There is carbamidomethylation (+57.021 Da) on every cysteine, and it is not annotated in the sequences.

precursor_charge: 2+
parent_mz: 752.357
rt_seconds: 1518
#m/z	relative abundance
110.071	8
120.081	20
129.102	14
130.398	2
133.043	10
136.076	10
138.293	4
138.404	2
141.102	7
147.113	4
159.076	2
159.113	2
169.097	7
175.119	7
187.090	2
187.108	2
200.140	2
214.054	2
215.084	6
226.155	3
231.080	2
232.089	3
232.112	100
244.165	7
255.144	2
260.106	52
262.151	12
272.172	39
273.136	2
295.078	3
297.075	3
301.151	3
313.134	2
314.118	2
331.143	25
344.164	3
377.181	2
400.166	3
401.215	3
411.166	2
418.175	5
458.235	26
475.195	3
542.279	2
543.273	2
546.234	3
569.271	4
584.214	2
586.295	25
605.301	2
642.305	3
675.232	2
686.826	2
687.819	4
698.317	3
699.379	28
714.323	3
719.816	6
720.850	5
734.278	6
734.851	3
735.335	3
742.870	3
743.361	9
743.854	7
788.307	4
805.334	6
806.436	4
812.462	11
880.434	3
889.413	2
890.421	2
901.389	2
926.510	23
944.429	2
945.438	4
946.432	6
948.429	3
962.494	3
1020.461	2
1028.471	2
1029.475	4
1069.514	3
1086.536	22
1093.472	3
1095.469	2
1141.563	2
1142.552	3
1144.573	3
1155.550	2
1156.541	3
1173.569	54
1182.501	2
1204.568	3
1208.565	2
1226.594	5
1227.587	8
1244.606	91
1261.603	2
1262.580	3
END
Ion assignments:
  175.12 y1
  272.17 y2
  401.22 y3
  458.24 y4
  586.30 y5
  699.38 y6
  812.46 y7
  926.51 y8
  1086.54 y9
  1173.57 y10
  1244.61 y11
  260.11 b2
  331.14 b3
  418.18 b4
  805.33 b7
  255.14 y2-NH3
  569.27 y5-NH3
  1069.51 y9-NH3
  1155.55 y10-H2O
  1156.54 y10-NH3
  1226.59 y11-H2O
  1227.59 y11-NH3
  313.13 b3-H2O
  400.17 b4-H2O
  788.31 b7-NH3
  901.39 b8-NH3
  1028.47 b9-H2O
  133.04 a1
  232.11 a2
  159.08 internal AS
  475.20 internal SCNL
Peptide call: CVASCNLLQGEPR
ID confidence: almost certain, 99%
Next best: none found
Chemical formula: C60H102N20O21S2
Calculated mass: 1502.6970 Da
Order not shown by the fragments: C1-V2

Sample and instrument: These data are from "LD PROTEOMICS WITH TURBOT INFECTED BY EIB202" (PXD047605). The sample comes from Scophthalmus maximus. The sample: material: liver lipid droplets; time: 48 hours post-injection; treatment: PBS injection (control). Digestion was done with trypsin. Data were collected with HCD fragmentation on Q Exactive HF.